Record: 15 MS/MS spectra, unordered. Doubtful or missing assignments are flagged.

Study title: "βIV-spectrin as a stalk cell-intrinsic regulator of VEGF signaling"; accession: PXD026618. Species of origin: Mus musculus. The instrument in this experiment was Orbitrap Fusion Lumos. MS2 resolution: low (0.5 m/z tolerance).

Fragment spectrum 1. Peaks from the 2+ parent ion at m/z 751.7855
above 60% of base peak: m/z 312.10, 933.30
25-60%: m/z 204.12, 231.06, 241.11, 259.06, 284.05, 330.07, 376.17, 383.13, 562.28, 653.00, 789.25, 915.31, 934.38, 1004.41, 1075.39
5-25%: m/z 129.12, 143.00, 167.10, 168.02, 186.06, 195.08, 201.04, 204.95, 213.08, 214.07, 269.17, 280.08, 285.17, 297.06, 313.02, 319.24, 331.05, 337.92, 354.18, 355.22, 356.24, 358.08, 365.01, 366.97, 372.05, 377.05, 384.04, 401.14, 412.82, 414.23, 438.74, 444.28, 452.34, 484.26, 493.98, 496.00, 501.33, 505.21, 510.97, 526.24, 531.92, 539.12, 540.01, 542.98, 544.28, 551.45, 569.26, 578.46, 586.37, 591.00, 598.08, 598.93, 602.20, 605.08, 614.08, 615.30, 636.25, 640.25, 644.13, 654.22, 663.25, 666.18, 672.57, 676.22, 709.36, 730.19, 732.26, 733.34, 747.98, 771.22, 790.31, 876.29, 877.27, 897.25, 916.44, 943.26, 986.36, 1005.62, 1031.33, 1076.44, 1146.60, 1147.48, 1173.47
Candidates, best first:
  EEAAAGSGS(ph)TGEGDGK, 0.85
  EEAAAGS(ph)GSTGEGDGK, 0.10
Precursor mass error: -0.4 ppm | Order not fixed by the main ion series: G6-S9, G15-K16
Labelled peaks for the leading candidate:
y1-18 129.12
y2-18 186.06
y2 204.12
a2 231.06
b2-18 241.11
b2 259.06
b3-18 312.10
y3 319.24
b3 330.07
y4 376.17
y4 isotope 377.05
b4-18 383.13
b4-18 isotope 384.04
b4 401.14
y9^2 or a5 444.28
a6 501.33
y5 505.21
y6-18 544.28
y6 562.28
y7 663.25
y8-98 732.26
y8-98 isotope 733.34
y9-98 789.25
y9-98 isotope 790.31
y10-98 876.29
y10-98 isotope 877.27
y11-98 933.30
y11-98 isotope 934.38
y12-98 1004.41
y11 1031.33
y13-98 1075.39
y13-98 isotope 1076.44
y13 1173.47

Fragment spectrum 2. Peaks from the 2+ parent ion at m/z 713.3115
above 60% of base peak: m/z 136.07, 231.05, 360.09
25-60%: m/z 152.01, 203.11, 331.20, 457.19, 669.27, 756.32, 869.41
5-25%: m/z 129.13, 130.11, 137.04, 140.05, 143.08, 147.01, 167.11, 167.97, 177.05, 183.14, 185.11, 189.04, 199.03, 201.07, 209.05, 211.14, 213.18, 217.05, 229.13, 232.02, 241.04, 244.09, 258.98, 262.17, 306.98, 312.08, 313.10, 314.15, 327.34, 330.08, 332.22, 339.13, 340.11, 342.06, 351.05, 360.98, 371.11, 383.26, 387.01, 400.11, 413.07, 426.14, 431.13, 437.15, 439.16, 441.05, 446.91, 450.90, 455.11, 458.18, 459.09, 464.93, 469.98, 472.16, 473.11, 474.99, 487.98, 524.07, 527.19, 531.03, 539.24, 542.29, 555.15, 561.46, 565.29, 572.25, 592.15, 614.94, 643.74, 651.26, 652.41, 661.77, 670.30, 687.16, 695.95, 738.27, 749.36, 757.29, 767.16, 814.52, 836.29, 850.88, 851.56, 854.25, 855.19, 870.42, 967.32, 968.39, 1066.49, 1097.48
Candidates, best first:
  TEEVLSPDGS(ph)PSK, 0.98
Precursor mass error: +0.9 ppm | Order not fixed by the main ion series: T1-E2, P7-D8, G9-S10, P11-S12
Labelled peaks:
y1-18 129.13
y1 147.01
a2 203.11
y2-17 217.05
b2 231.05
y3 331.20
b3-18 342.06
b3 360.09
b3 isotope 360.98
y4-98 400.11
a4 431.13
y5-98 457.19
y5-98 isotope 458.18
b4 459.09
y5 555.15
b5 or y6-98 572.25
y7-98 669.27
b7-18 738.27
b7 or y8-98 756.32
y7 767.16
y8-18 836.29
y8 854.25
y8 isotope 855.19
y9-98 869.41
y9-98 isotope 870.42
y9 967.32
y10 1066.49
y11-98 1097.48

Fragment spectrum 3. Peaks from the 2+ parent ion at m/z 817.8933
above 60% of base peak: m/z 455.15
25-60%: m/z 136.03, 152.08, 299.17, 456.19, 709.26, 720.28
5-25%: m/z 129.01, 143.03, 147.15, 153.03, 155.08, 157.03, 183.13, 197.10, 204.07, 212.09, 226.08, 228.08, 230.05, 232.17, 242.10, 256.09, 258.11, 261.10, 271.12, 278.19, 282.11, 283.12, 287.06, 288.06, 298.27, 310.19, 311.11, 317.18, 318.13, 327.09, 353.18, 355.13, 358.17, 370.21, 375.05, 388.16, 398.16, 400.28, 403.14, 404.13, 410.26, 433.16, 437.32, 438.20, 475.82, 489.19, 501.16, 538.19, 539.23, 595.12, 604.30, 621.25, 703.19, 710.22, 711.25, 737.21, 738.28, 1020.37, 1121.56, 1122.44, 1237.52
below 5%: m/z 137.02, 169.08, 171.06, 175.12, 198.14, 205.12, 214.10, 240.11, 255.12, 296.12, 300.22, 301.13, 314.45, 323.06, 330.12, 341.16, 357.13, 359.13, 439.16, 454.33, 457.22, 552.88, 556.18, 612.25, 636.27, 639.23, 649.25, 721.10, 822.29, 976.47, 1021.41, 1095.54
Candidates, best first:
  AAVGVTGNDITT(ph)PPNK, 0.75
  AAVGVT(ph)GNDITTPPNK, 0.15
  AAVGVTGNDIT(ph)TPPNK, 0.10
Labelled peaks for the leading candidate:
y1-18 129.01
b2 143.03
y1 147.15
a3 214.10
b3 242.10
y2 261.10
a4 271.12
b4 299.17
y3-17 341.16
y3 358.17
y3 isotope 359.13
a5 370.21
b5 398.16
y4 455.15
y4 isotope 456.19
y5-98 or b7-18 538.19
b7 556.18
y5 636.27
y6-98 639.23
y6-17 720.28
y6-17 isotope 721.10
y6 737.21
y11 1237.52

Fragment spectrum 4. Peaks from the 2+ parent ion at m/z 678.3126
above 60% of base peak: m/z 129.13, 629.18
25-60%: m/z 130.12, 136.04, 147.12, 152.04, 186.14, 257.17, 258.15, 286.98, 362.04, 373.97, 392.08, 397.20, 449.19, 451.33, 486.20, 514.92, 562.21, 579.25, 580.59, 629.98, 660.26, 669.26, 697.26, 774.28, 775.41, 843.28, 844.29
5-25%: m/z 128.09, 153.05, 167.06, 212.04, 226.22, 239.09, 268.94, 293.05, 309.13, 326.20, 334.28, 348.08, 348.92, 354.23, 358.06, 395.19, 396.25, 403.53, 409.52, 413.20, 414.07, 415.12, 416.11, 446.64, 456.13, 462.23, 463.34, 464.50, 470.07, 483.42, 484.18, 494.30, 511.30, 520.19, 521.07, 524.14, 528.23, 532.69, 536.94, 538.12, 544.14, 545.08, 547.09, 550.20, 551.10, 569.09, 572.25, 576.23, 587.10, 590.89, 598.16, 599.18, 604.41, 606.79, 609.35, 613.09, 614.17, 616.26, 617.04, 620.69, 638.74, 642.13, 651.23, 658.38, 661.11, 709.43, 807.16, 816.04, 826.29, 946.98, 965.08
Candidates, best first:
  GTAGKS(ph)PDLSSQK, 0.99
Precursor mass error: -1.7 ppm | Order not fixed by the main ion series: G1-G4, P7-D8, S11-Q12
Labelled peaks:
y1 147.12
b3-18 212.04
b4-18 268.94
b4 286.98
y3 362.04
b5-18 397.20
b5 415.12
y4 449.19
y9-98^2 486.20
y5 562.21
p-98^2 629.18
y6-17 660.26
p-18^2 669.26
y7 774.28
y8-98 843.28
y8-98 isotope 844.29

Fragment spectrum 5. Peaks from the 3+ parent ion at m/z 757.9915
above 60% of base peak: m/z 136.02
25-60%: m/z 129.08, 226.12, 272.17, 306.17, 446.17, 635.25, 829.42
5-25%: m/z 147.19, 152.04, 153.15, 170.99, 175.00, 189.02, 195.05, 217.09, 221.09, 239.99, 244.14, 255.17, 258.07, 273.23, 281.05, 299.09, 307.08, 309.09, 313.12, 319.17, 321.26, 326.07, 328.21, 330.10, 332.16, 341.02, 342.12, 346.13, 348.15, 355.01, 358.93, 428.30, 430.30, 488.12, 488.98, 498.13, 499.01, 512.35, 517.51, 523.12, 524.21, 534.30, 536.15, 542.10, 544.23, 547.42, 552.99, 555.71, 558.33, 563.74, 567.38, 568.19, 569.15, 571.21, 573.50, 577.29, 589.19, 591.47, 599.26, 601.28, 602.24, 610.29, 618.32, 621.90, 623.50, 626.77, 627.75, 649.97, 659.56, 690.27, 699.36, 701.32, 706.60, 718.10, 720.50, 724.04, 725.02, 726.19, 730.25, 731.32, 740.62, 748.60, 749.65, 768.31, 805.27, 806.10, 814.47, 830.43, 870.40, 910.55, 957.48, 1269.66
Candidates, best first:
  TDDSQETQDS(ph)QKVELSEPR, 0.98
Precursor mass error: -0.6 ppm | Order not fixed by the main ion series: T1-D2, S4-T7, Q8-D9, S10-Q11, L15-E17
Labelled peaks:
y1 175.00
a2 189.02
b2 217.09
y2-17 255.17
y2 272.17
b3 332.16
y5 601.28
y10^2 626.77
y6 730.25
y12^2 748.60
y7 829.42
y7 isotope 830.43
y8 957.48
y11-98 1269.66

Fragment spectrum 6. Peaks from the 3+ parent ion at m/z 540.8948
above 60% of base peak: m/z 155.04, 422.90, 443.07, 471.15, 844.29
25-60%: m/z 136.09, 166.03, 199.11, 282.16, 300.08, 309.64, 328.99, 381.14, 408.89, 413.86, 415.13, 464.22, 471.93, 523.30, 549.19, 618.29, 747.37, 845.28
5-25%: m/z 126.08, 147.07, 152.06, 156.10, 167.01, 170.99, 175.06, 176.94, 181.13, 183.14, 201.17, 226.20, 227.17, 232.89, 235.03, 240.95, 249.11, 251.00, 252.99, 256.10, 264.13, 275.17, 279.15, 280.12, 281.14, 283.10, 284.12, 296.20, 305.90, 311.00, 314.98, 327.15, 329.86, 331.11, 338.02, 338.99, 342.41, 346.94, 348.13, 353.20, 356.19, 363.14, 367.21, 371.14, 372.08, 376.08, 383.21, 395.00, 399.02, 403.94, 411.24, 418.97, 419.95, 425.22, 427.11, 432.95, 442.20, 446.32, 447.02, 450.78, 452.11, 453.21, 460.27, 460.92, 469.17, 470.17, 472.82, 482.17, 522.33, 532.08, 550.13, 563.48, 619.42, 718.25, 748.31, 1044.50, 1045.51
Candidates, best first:
  SLPT(ph)TVPES(ph)PNYR, 0.45
  S(ph)LPTTVPES(ph)PNYR, 0.25
  SLPTT(ph)VPES(ph)PNYR, 0.25
Labelled peaks for the leading candidate:
imm(Y) 136.09
y1 175.06
b2-18 183.14
b2 201.17
b3-18 280.12
y2 338.02
b4-98 381.14
y7-98^2 or y6^2 422.90
y3 452.11
b8^2 453.21
b5-98 482.17
y4 549.19
y4 isotope 550.13
y5-98 618.29
y5-98 isotope 619.42

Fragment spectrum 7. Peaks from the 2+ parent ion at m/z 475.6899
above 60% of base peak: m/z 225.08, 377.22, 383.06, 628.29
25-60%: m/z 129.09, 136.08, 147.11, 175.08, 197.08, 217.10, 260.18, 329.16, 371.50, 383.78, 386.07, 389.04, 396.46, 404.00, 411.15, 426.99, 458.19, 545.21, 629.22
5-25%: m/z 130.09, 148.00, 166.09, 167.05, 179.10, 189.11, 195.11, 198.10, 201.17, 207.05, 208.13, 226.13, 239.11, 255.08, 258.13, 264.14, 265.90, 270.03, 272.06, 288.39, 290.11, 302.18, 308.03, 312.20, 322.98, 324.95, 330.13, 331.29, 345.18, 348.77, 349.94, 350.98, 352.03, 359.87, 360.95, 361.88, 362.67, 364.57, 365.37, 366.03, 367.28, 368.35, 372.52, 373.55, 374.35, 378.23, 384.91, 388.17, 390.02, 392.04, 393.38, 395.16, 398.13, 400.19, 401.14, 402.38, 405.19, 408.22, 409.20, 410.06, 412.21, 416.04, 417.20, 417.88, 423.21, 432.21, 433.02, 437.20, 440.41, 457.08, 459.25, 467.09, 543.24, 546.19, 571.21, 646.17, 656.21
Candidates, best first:
  SHT(ph)SEGPR, 0.65
  S(ph)HTSEGPR, 0.25
  SHTS(ph)EGPR, 0.05
Labelled peaks for the leading candidate:
y1 175.08
a2 197.08
b2-18 207.05
b2 225.08
y2 272.06
b3-98 308.03
y3 329.16
b4-98 395.16
p-98^2 426.99
y4 458.19
y4 isotope 459.25
y5 545.21
y5 isotope 546.19
y6-98 628.29
y6-98 isotope 629.22

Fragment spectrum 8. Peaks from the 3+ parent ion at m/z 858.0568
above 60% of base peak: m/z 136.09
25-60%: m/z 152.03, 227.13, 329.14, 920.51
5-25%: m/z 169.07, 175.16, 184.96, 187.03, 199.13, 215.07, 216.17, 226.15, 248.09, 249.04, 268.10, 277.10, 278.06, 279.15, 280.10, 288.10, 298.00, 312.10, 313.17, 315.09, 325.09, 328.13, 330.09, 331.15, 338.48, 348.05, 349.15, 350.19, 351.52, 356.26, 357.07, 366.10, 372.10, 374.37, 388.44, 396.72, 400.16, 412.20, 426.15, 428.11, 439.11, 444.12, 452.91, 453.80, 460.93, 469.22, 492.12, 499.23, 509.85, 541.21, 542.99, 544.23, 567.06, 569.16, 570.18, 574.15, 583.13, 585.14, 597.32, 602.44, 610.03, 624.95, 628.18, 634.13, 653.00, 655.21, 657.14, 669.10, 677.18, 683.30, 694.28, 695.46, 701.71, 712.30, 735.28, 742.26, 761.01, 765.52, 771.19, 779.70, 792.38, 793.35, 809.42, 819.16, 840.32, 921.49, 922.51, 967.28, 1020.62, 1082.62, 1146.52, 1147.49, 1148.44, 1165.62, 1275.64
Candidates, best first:
  DVSQGTLPSSGAVEPEPEPQGT(ph)PGR, 0.99
Precursor mass error: -0.2 ppm | Order not fixed by the main ion series: D1-V2, Q4-E18, P19-Q20, G21-T22, P23-G24
Labelled peaks:
b3^2 152.03
y1 175.16
a2 187.03
b2 215.07
y3 329.14
y5-98 or b5-18 469.22
y5 567.06
y6-98 597.32
b7-18 683.30
y7-98 694.28
y7 792.38
y7 isotope 793.35
y9-98 920.51
y11-98 1146.52

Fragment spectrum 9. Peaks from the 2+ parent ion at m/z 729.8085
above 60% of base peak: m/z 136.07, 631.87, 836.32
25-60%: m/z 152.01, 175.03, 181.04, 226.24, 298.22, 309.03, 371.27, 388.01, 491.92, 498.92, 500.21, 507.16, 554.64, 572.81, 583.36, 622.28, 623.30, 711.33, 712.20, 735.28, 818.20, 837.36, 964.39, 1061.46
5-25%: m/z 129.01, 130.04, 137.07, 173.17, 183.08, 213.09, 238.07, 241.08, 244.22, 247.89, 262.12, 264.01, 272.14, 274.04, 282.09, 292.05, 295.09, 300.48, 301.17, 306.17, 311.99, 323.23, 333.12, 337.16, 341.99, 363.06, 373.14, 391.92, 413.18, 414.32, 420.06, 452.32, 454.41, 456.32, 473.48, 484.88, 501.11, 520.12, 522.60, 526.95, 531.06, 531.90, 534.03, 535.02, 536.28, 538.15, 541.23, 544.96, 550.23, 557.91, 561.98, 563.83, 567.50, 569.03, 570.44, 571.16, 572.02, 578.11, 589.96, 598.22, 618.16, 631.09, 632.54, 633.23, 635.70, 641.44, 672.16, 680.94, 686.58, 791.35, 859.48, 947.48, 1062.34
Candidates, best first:
  EST(ph)PQTLDSSASR, 0.75
  ES(ph)TPQTLDSSASR, 0.25
Labelled peaks for the leading candidate:
y1 175.03
y2 262.12
y3 333.12
y4 420.06
y5 507.16
y11-98^2 572.81
y6 622.28
p-98^2 680.94
y7 735.28
y8 836.32
y9 964.39
y10 1061.46
y10 isotope 1062.34

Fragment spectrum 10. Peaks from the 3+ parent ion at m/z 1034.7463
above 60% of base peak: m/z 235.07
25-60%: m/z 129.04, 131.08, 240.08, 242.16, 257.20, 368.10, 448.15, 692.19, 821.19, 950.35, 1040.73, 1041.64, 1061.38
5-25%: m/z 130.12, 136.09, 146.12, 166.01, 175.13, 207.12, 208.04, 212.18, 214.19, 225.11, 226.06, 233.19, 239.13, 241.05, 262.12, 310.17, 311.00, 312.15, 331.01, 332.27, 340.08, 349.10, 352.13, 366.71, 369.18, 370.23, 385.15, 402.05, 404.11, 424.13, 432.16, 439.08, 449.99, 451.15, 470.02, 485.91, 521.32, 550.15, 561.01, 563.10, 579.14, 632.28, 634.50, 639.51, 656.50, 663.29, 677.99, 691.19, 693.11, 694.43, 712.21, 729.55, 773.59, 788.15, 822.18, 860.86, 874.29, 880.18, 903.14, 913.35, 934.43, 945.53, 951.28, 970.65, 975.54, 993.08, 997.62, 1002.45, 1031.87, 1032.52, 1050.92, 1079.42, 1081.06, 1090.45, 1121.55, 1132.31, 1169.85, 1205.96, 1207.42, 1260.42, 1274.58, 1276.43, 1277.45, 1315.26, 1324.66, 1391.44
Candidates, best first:
  IQQQAGTVPHS(ph)QEEDS(ph)QEEEEDVSSR, 0.85
  IQQQAGT(ph)VPHSQEEDS(ph)QEEEEDVSSR, 0.10
Precursor mass error: +1.1 ppm | Order not fixed by the main ion series: I1-Q2, Q4-P9, H10-Q12, E13-S16
Labelled peaks for the leading candidate:
y1 175.13
b2 242.16
y2 262.12
y3 349.10
b3-18 352.13
b3 370.23
y4 448.15
y5 563.10
y6 692.19
y6 isotope 693.11
y7 821.19
y7 isotope 822.18
y14^2 874.29
y8 950.35
y8 isotope 951.28
y17-98^2 1041.64
y9-18 1061.38
y9 1079.42
y17^2 1090.45
b20^2 1205.96
y10 1207.42
y11-98 1276.43
y12-98 1391.44

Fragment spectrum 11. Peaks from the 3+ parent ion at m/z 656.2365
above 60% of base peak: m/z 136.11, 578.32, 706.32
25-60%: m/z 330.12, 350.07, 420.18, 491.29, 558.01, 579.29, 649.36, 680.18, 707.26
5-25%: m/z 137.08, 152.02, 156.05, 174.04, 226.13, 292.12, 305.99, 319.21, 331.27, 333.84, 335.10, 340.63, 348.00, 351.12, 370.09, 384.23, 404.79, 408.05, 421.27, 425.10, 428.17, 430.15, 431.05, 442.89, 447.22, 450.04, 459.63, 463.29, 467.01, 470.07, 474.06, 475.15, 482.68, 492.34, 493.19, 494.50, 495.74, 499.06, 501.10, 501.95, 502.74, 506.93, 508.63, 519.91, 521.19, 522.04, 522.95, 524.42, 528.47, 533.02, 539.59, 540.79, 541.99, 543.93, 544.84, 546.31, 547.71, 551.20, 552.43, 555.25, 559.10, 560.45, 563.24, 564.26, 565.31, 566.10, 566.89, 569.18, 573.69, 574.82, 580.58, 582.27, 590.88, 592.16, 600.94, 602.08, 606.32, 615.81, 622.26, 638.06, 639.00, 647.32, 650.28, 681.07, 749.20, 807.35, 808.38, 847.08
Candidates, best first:
  S(ph)RTGS(ph)ESS(ph)QTGASATSGR, 0.40
  S(ph)RTGS(ph)ES(ph)SQTGASATSGR, 0.15
  S(ph)RT(ph)GSESS(ph)QTGASATSGR, 0.10
  SRT(ph)GS(ph)ESS(ph)QTGASATSGR, 0.10
Labelled peaks for the leading candidate:
b2-98 226.13
y3 319.21
b4-98 or b7-98^2 384.23
y4 420.18
y4 isotope 421.27
b3 425.10
y5 491.29
y5 isotope 492.34
b5-98 551.20
y6 578.32
y7 649.36
y7 isotope 650.28
b6-98 680.18
b6-98 isotope 681.07
y8 706.32
y8 isotope 707.26
y9 807.35

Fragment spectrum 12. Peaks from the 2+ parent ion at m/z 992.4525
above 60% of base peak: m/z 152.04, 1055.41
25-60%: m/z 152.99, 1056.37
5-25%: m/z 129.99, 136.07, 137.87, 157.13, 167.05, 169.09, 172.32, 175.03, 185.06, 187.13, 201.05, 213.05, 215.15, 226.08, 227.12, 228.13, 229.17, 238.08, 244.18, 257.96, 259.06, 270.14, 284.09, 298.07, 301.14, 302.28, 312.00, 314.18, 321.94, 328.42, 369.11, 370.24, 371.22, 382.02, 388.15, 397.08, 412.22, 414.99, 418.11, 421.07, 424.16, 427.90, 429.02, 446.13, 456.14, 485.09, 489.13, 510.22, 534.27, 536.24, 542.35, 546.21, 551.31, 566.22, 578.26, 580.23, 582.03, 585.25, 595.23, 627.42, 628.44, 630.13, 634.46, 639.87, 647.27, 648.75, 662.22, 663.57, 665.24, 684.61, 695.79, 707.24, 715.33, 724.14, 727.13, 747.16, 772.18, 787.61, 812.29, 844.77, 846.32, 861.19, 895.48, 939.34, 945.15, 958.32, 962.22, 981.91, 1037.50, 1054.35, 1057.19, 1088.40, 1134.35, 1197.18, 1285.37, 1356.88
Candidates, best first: no peptide assigned

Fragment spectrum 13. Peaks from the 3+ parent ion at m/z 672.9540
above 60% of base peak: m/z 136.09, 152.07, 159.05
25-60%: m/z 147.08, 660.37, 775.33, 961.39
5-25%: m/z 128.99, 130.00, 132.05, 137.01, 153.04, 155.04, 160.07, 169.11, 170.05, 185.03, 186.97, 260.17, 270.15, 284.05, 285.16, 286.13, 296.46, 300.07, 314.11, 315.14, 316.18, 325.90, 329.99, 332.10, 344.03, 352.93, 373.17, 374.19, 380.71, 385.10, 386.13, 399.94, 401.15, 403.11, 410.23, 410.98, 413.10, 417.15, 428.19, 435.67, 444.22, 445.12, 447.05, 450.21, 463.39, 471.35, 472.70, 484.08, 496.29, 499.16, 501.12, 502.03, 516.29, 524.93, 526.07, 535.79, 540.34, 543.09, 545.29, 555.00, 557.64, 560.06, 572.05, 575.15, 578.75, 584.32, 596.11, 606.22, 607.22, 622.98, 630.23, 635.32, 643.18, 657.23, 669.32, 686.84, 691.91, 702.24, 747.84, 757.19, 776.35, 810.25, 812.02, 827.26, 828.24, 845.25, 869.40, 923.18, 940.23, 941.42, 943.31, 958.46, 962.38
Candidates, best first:
  GTGQS(ph)DDSDIWDDTALIK, 0.70
  GTGQSDDS(ph)DIWDDTALIK, 0.25
Labelled peaks for the leading candidate:
y1 147.08
y2 260.17
b4 344.03
y3 373.17
b5-98 413.10
y4 444.22
y5 545.29
b7-98 643.18
y6 660.37
y7 775.33
y7 isotope 776.35
b8-18 810.25
b8 828.24
b9-98 845.25
b9 943.31
y8 961.39
y8 isotope 962.38

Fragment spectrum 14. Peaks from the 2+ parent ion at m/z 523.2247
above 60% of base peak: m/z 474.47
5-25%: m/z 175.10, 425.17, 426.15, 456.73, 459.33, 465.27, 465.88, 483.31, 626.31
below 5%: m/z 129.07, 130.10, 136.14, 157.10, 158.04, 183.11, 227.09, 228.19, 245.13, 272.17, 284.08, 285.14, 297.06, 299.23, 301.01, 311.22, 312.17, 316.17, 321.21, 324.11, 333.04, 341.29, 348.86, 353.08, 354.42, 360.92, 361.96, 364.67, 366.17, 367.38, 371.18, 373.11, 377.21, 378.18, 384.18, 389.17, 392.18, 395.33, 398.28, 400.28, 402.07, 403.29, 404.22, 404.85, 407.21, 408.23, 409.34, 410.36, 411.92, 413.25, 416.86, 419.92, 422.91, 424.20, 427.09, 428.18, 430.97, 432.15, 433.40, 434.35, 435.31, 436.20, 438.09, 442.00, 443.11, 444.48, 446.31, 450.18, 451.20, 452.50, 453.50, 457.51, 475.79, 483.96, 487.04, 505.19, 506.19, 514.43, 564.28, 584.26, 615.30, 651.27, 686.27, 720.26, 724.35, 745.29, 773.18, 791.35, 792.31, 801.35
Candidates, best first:
  RAS(ph)SSGSASR, 0.98
Precursor mass error: -0.1 ppm | Order not fixed by the main ion series: R1-A2, S4-G6, S7-S9
Labelled peaks:
a1 129.07
y1-18 157.10
y1 175.10
b2 228.19
y2-17 245.13
b3-98 297.06
y3-17 316.17
b3 395.33
y5-18 459.33
b4-17 465.27
p-98^2 474.47
b7-98 615.30
b6 626.31
y7 651.27
b8-98 686.27
y8-98 720.26
y9-98 791.35
y9-98 isotope 792.31

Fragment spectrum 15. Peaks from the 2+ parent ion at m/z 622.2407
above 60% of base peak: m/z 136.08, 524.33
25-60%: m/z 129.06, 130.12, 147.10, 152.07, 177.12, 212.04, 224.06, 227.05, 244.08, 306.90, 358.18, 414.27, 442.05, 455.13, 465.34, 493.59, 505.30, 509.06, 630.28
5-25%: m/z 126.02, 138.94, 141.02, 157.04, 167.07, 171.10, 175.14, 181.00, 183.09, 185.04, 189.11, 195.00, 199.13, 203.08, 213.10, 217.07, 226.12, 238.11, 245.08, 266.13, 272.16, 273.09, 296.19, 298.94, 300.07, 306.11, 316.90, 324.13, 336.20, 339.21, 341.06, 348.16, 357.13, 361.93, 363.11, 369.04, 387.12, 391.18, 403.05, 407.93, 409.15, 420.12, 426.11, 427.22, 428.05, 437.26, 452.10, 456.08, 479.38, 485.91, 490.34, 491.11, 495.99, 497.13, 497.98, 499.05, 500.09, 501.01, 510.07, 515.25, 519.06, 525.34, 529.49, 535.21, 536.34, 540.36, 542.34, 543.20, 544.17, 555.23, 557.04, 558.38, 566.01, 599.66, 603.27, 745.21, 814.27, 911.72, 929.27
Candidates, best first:
  ESDS(ph)DSEGPIK, 0.90
  ES(ph)DSDSEGPIK, 0.05
Precursor mass error: +1.2 ppm | Order not fixed by the main ion series: E1-S2, D3-D5, P9-I10
Labelled peaks for the leading candidate:
y1-18 129.06
y1 147.10
a2 189.11
b2-18 199.13
b2 217.07
y3-18 339.21
y3 357.13
y4 414.27
y9-98^2 465.34
y5 543.20
b6-98 603.27
y6 630.28